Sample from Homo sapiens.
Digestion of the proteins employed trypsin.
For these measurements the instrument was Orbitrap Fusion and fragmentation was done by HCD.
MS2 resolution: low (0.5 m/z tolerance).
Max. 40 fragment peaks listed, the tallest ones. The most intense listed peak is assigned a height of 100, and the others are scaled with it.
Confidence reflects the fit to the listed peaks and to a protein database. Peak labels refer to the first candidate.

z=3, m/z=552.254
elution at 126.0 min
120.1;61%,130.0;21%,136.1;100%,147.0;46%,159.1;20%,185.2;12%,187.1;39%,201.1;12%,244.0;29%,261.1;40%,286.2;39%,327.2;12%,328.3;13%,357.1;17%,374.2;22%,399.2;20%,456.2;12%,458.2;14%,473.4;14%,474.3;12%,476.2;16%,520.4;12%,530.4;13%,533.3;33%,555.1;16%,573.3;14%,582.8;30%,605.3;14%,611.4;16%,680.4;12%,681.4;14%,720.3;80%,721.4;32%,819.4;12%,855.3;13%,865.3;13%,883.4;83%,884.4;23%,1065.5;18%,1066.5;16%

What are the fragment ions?
120.1 -> a1 | 130.0 -> y1-NH3 | 136.1 -> immonium Y | 147.0 -> y1 | 244.0 -> y2-NH3 | 261.1 -> y2 | 374.2 -> y3 | 456.2 -> y4-NH3 | 458.2 -> b4-H2O | 473.4 -> y4 | 476.2 -> b4 | 533.3 -> b9-H2O++ | 582.8 -> b10-H2O++ | 605.3 -> b5 | 720.3 -> b6 | 721.4 -> b6 iso1 | 865.3 -> b7-H2O | 883.4 -> b7 | 884.4 -> b7 iso1

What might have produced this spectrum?
1. M[Oxidation]PC[Carbamidomethyl]AEDYLSVVLNQ (confidence 95%)

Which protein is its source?
Albumin (ALB, P02768), residues 470 to 483.